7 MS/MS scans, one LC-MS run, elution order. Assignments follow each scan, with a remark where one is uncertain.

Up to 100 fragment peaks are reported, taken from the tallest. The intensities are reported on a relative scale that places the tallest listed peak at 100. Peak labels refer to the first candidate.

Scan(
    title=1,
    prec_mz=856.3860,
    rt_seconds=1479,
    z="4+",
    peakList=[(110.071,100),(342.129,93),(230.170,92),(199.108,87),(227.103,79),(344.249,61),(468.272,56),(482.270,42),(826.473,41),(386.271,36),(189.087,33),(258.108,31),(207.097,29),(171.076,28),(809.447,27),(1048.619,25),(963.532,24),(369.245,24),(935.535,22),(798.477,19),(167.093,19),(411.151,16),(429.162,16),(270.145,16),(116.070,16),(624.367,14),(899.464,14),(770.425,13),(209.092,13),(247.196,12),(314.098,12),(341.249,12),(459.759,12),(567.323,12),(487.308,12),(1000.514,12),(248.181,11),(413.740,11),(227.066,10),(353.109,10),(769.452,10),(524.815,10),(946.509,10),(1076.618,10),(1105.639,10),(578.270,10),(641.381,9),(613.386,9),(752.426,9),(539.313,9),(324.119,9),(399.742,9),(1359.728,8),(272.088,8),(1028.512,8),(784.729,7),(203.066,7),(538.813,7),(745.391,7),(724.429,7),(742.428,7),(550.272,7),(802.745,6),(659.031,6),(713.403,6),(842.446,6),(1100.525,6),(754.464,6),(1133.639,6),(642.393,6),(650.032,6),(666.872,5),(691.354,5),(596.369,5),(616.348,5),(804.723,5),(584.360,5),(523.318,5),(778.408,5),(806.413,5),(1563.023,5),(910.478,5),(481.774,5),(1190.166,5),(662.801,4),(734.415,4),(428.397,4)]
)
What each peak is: 207.097 -> y2 +TS; 386.271 -> b1 +[TMT6plex]-R; 769.452 -> b5; 826.473 -> b6 +G; 413.740 -> b6++; 963.532 -> b7 +H; 482.270 -> b7++; 1076.618 -> b8 +L; 538.813 -> b8++; 1133.639 -> b9 +G; 567.323 -> b9++; 1359.728 -> b11 +PE; 659.031 -> b14+++ +K[TMT6plex]EE; 189.087 -> y2-H2O; 523.318 -> b3-NH3; 624.367 -> b4-NH3; 752.426 -> b5-NH3; 809.447 -> b6-NH3; 946.509 -> b7-NH3; 798.477 -> a6; 935.535 -> a7; 1048.619 -> a8; 1105.639 -> a9; 324.119 -> int(PED-H2O); 342.129 -> int(PED); 578.270 -> int(PGTQGH); 584.360 -> int(PEK[TMT6plex]); 616.348 -> int(EK[TMT6plex]E); 641.381 -> int(GPEK[TMT6plex]); 713.403 -> int(PEK[TMT6plex]E); 745.391 -> int(EK[TMT6plex]EE); 842.446 -> int(PEK[TMT6plex]EE); 110.071 -> imm. H; 230.170 -> tag ion; 539.313 -> b8++ M+1
Plausible peptides:
* [TMT6plex]-RPGTQGHLGPEK[TMT6plex]EEEESDGEPEDS[Phospho]STS (doubtful, 35%)
* [TMT6plex]-RPGTQGHLGPEK[TMT6plex]EEEESDGEPEDSS[Phospho]TS (doubtful, 30%)
* [TMT6plex]-RPGTQGHLGPEK[TMT6plex]EEEES[Phospho]DGEPEDSSTS (doubtful, 20%)
The fragments leave the site open.
Neutral mass: 3421.515 Da

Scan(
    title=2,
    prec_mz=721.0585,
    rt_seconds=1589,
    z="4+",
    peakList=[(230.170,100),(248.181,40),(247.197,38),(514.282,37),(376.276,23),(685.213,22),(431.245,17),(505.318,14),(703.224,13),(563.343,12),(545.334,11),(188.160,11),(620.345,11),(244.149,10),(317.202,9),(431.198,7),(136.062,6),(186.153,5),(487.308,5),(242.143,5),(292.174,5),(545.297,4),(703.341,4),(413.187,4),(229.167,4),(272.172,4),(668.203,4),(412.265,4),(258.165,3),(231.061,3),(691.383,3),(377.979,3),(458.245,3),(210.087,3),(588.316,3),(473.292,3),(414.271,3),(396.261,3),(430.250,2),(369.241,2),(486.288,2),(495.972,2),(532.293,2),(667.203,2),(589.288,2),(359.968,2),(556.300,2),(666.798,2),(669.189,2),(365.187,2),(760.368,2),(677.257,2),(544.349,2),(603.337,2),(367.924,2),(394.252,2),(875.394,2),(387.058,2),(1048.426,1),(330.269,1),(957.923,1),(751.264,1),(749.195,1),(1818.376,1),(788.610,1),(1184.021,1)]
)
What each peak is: 376.276 -> y1 +K[TMT6plex]; 505.318 -> y2 +E; 620.345 -> y3 +D; 691.383 -> y4 +A; 317.202 -> b1 +[TMT6plex]-S; 431.245 -> b2 +N; 487.308 -> y2-H2O; 514.282 -> b3-H3PO4; 588.316 -> int(DK[TMT6plex]D); 703.341 -> int(DK[TMT6plex]DD); 230.170 -> tag ion
Plausible peptides:
* [TMT6plex]-SNT[Phospho]PM[Oxidation]GDK[TMT6plex]DDDDDDDADEK[TMT6plex] (fairly confident, 90%)
Chemical formula: C103[13C]12H181N25[15N]3O53PS | Explained intensity: 45% | Neutral mass: 2880.205 Da

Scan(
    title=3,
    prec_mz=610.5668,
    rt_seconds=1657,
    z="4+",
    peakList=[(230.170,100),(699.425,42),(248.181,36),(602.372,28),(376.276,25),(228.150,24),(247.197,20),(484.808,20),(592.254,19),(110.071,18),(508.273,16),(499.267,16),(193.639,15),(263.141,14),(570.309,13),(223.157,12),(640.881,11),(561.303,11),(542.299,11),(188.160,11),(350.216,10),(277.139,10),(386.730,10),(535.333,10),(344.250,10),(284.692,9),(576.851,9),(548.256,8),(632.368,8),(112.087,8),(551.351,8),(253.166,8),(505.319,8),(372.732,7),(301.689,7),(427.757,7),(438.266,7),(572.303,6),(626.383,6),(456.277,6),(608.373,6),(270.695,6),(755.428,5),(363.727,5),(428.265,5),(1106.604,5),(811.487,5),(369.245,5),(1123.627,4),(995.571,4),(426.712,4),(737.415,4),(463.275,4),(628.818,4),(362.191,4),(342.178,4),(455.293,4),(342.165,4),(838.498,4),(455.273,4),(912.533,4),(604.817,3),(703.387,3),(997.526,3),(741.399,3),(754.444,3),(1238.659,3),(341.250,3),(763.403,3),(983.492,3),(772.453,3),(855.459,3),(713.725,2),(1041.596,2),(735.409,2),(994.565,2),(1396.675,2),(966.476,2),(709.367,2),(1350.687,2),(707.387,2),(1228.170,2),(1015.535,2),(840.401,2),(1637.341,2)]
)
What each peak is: 376.276 -> y1 +K[TMT6plex]; 505.319 -> y2 +E; 253.166 -> y2++; 602.372 -> y3 +P; 301.689 -> y3++; 699.425 -> y4 +P; 350.216 -> y4++; 428.265 -> y5++ +R; 484.808 -> y6++ +L; 535.333 -> y7++ +T; 193.639 -> b1++ +[TMT6plex]-R; 277.139 -> b2++ +S[Phospho]; 362.191 -> b4++ +LG; 426.712 -> b5++ +E; 548.256 -> b7++ +QD; 838.498 -> y5-NH3; 455.293 -> b2-H3PO4; 228.150 -> b2-H3PO4++; 284.692 -> b3-H3PO4++; 754.444 -> b5-H3PO4; 997.526 -> b7-H3PO4; 499.267 -> b7-H3PO4++; 112.087 -> imm. R-NH3; 230.170 -> tag ion
Plausible peptides:
* [TMT6plex]-RS[Phospho]LGEQDQM[Oxidation]TLRPPEK[TMT6plex] (fairly confident, 90%)
* [TMT6plex]-RSLGEQDQM[Oxidation]T[Phospho]LRPPEK[TMT6plex] (doubtful, 10%)
The fragments leave the site open.
Chemical formula: C94[13C]8H174N27[15N]2O35PS | Explained intensity: 48% | Neutral mass: 2438.238 Da

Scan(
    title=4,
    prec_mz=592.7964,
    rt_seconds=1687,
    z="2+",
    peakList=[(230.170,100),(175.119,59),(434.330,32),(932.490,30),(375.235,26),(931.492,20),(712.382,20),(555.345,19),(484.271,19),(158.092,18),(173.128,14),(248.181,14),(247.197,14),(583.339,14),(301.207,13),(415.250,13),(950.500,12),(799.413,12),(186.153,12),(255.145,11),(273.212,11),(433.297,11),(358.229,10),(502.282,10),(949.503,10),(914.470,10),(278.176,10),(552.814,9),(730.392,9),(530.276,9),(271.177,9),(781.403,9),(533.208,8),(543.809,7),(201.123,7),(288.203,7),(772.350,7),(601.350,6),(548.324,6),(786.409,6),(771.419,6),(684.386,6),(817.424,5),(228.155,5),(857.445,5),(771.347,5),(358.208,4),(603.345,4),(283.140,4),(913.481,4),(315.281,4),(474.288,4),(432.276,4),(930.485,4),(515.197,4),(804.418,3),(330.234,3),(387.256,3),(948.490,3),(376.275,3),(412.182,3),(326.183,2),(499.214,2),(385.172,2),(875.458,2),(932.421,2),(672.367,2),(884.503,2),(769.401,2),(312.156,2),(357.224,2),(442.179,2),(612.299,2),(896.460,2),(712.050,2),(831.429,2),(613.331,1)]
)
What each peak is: 175.119 -> y1 +R; 288.203 -> y2 +L; 375.235 -> y3 +S; 603.345 -> y5 +VE; 301.207 -> b1 +[TMT6plex]-A; 358.229 -> b2 +G; 415.250 -> b3 +G; 158.092 -> y1-NH3; 271.177 -> y2-NH3; 357.224 -> y3-H2O; 358.208 -> y3-NH3; 672.367 -> y6-H3PO4; 786.409 -> y8-H3PO4; 484.271 -> b4-H3PO4; 583.339 -> b5-H3PO4; 712.382 -> b6-H3PO4; 799.413 -> b7-H3PO4; 273.212 -> a1; 330.234 -> a2; 387.256 -> a3; 543.809 -> parent-H3PO4++; 230.170 -> tag ion
Plausible peptides:
* [TMT6plex]-AGGS[Phospho]VESLR (fairly confident, 95%)
Chemical formula: C43[13C]4H83N13[15N]O19P | Explained intensity: 48% | Neutral mass: 1183.578 Da

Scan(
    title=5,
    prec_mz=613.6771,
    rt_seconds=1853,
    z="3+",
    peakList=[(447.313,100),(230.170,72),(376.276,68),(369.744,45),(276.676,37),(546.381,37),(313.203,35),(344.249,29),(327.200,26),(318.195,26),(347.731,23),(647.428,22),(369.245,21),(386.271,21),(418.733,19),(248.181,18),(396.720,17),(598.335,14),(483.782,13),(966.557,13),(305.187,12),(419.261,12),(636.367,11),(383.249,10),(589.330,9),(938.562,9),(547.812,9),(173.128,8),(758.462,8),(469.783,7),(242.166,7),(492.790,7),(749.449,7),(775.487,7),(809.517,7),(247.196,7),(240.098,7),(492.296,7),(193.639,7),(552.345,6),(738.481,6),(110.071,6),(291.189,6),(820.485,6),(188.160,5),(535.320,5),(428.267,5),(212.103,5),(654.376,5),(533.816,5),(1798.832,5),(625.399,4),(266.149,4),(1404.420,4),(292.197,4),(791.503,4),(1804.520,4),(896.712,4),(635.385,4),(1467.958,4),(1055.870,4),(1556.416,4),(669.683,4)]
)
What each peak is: 376.276 -> y1 +K[TMT6plex]; 447.313 -> y2 +A; 546.381 -> y3 +V; 647.428 -> y4 +T; 775.487 -> y5 +Q; 386.271 -> b1 +[TMT6plex]-R; 193.639 -> b1++; 242.166 -> b2++ +P; 758.462 -> y5-NH3; 552.345 -> b3-H3PO4; 276.676 -> b3-H3PO4++; 327.200 -> b4-H3PO4++; 419.261 -> b6-H3PO4++; 966.557 -> b7-H3PO4; 483.782 -> b7-H3PO4++; 547.812 -> b8-H3PO4++; 598.335 -> b9-H3PO4++; 230.170 -> tag ion
Plausible peptides:
* [TMT6plex]-RPS[Phospho]TIAEQTVAK[TMT6plex] (confident, 98%)
Chemical formula: C71[13C]8H138N19[15N]2O26P | Explained intensity: 52% | Neutral mass: 1838.009 Da

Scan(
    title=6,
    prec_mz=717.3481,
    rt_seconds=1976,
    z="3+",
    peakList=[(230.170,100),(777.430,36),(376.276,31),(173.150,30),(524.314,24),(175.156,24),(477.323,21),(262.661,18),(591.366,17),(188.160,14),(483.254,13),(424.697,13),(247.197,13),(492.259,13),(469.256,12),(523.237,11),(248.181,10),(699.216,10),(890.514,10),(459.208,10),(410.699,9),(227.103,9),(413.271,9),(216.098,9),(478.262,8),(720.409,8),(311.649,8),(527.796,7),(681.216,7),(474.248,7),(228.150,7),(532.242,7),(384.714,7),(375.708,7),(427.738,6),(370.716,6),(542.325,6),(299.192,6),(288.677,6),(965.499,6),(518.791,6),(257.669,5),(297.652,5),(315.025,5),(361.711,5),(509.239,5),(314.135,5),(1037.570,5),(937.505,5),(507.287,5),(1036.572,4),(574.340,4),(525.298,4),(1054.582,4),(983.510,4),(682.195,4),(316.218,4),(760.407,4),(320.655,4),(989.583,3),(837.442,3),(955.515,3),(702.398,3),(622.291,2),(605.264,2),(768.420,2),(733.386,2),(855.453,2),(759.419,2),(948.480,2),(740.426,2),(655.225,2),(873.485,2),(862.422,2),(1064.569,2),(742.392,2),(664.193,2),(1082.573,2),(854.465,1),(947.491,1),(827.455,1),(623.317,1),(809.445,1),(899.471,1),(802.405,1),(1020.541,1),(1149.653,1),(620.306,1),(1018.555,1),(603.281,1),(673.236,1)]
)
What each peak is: 376.276 -> y1 +K[TMT6plex]; 477.323 -> y2 +T; 591.366 -> y3 +N; 720.409 -> y4 +E; 777.430 -> y5 +G; 890.514 -> y6 +I; 989.583 -> y7 +V; 320.655 -> b3++ +[TMT6plex]-S[Phospho]RS; 574.340 -> y3-NH3; 702.398 -> y4-H2O; 759.419 -> y5-H2O; 760.407 -> y5-NH3; 873.485 -> y6-NH3; 228.150 -> b2-H3PO4++; 542.325 -> b3-H3PO4; 622.291 -> b3-H2O; 311.649 -> b3-H2O++; 768.420 -> b5-H3PO4; 384.714 -> b5-H3PO4++; 424.697 -> b5-H2O++; 532.242 -> b7-H3PO4++; 314.135 -> int(SPE); 230.170 -> tag ion
Plausible peptides:
* [TMT6plex]-S[Phospho]RSPES[Phospho]QVIGENTK[TMT6plex] (leaning, 80%)
* [TMT6plex]-S[Phospho]RS[Phospho]PESQVIGENTK[TMT6plex] (doubtful, 10%)
* [TMT6plex]-SRS[Phospho]PES[Phospho]QVIGENTK[TMT6plex] (doubtful, 5%)
The fragments leave the site open.
Neutral mass: 2149.022 Da

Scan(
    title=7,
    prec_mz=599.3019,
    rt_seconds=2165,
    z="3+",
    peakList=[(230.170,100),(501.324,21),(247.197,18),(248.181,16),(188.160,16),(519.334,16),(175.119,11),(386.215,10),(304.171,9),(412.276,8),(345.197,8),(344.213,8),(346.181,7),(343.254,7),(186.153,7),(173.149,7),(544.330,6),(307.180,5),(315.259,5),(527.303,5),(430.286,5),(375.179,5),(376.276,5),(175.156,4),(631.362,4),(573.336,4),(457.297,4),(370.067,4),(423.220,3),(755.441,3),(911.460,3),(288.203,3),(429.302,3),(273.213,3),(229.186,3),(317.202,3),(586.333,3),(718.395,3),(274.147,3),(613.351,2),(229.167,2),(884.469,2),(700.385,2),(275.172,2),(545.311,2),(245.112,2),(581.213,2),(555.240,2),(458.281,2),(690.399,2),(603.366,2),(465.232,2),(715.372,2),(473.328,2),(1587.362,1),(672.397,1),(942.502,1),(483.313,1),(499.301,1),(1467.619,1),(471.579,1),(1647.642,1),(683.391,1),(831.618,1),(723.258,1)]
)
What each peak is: 175.119 -> y1 +R; 386.215 -> y4 +PGG; 499.301 -> y5 +L; 586.333 -> y6 +S; 715.372 -> y7 +E; 344.213 -> b1 +[TMT6plex]-N; 457.297 -> b2 +I; 544.330 -> b3 +S; 631.362 -> b4 +S; 718.395 -> b5 +S; 527.303 -> b3-NH3; 613.351 -> b4-H2O; 700.385 -> b5-H2O; 884.469 -> b7-H3PO4; 429.302 -> a2; 603.366 -> a4; 690.399 -> a5; 230.170 -> tag ion
Plausible peptides:
* [TMT6plex]-NISSSPS[Phospho]VESLPGGR (leaning, 75%)
* [TMT6plex]-NISSS[Phospho]PSVESLPGGR (doubtful, 10%)
The fragments leave the site open.
Neutral mass: 1794.884 Da

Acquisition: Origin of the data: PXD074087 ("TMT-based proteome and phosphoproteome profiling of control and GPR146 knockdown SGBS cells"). Sample species: Homo sapiens. Recorded for this sample: strain: SGBS; material: preadipocyte cells; extract: TiO2-enriched phosphopeptides; multiplexed conditions: control and GPR146 knockdown, 3 replicates each. The digesting enzyme was trypsin. Which instrument and fragmentation? Orbitrap Fusion Lumos and HCD.